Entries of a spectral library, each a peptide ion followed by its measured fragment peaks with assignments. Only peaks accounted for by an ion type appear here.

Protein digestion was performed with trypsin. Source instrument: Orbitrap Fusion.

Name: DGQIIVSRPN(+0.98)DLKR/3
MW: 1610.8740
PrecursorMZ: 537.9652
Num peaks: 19
145.060 4 a2
173.055 9 b2
175.119 10 y1
283.103 8 b3-H2O
301.114 30 b3
386.205 3 a4
414.199 10 b4
416.298 7 y3
450.253 3 y7^2
493.772 14 y8^2
531.324 7 y4
543.306 53 y9^2
590.840 3 y10-H2O^2
599.848 100 y10^2
647.383 3 y11-H2O^2
656.390 72 y11^2
711.901 6 y12-NH3^2
719.386 9 b13^2
743.401 6 y6
Match confidence: fairly high